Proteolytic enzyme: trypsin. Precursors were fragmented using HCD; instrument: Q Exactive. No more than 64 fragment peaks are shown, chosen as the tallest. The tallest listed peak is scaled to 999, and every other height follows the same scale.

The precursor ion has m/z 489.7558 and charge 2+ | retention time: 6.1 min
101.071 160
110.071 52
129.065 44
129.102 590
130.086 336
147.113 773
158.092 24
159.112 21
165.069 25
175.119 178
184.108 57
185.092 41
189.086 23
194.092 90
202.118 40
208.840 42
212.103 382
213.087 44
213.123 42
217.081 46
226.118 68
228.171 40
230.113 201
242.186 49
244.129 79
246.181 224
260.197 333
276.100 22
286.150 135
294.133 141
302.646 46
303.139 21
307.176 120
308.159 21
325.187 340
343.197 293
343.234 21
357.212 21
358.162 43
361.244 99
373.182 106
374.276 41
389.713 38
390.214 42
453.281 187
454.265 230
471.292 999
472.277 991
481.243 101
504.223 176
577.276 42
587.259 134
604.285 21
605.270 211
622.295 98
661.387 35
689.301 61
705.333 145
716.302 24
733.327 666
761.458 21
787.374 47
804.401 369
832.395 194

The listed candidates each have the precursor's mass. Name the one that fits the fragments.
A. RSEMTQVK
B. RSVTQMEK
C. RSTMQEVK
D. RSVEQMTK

Choice A, RSEMTQVK. A count of matched b and y ions gives 8 for A, 2 for B, 6 for C and 2 for D.

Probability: 99%
Peak identities:
147.11,y1
246.18,y2
373.18,b3
504.22,b4
605.27,b5
303.14,b5^2+
733.33,b6
832.40,b7
129.10,y1-18
130.09,y1-17
228.17,y2-18
357.21,y3-17
587.26,b5-18
294.13,b5-18^2+
716.30,b6-17
358.16,b6-18^2+
577.28,a5
705.33,a6
804.40,a7
481.24,precursor-17^2+
101.07,imm. Q